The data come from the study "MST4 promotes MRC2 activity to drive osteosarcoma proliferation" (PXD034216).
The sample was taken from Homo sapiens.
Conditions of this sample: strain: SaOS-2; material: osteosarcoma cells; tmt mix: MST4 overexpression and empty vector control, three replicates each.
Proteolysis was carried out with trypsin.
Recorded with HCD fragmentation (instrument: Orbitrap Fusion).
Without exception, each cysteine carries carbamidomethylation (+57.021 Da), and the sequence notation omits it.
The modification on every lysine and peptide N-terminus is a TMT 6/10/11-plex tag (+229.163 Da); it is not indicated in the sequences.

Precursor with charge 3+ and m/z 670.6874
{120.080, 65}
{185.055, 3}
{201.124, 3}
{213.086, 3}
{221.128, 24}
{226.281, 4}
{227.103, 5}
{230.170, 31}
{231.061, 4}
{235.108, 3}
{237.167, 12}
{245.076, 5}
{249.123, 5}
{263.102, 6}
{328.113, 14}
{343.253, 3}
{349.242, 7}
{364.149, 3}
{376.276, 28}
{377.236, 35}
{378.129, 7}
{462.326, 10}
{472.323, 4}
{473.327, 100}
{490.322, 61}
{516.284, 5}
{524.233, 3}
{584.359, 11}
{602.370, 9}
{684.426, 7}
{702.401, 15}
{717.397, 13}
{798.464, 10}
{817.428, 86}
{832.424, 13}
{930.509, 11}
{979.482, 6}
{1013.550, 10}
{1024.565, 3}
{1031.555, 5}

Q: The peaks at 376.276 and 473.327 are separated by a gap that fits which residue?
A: Between the peaks lies a gap of 97.051, matching proline (P), for which the residue mass is 97.053.

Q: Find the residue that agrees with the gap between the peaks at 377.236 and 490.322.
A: They sit 113.086 apart, and that matches leucine or isoleucine (L/I) (residue mass 113.084).

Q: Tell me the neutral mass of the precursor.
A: 2009.040 Da, where the mass equals 3 times (m/z − 1.00728).

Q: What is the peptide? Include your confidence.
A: FIPDDITFDDEPK
Posterior probability: 99%

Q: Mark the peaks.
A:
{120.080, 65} [immonium F]
{185.055, 3} [unknown]
{201.124, 3} [unknown]
{213.086, 3} [int(PD)]
{221.128, 24} [int(TF-CO)]
{226.281, 4} [unknown]
{227.103, 5} [int(EP)]
{230.170, 31} [intact tag]
{231.061, 4} [int(DD)]
{235.108, 3} [int(FD-CO)]
{237.167, 12} [y2^2]
{245.076, 5} [int(DE)]
{249.123, 5} [int(TF)]
{263.102, 6} [int(FD)]
{328.113, 14} [int(PDD)]
{343.253, 3} [unknown]
{349.242, 7} [a1]
{364.149, 3} [int(TFD)]
{376.276, 28} [y1]
{377.236, 35} [b1]
{378.129, 7} [int(FDD)]
{462.326, 10} [a2]
{472.323, 4} [unknown]
{473.327, 100} [y2]
{490.322, 61} [b2]
{516.284, 5} [unknown]
{524.233, 3} [unknown]
{584.359, 11} [y3-H2O]
{602.370, 9} [y3]
{684.426, 7} [unknown]
{702.401, 15} [b4]
{717.397, 13} [y4]
{798.464, 10} [unknown]
{817.428, 86} [b5]
{832.424, 13} [y5]
{930.509, 11} [b6]
{979.482, 6} [unknown]
{1013.550, 10} [b7-H2O]
{1024.565, 3} [unknown]
{1031.555, 5} [b7]

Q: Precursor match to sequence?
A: The calculated m/z equals 670.6872; accordingly, the error equals +0.2 ppm.

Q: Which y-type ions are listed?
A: y1, y2, y3, y4 and y5.

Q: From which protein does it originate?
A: ESF1 homolog (ESF1, Q9H501), residues 469 to 481.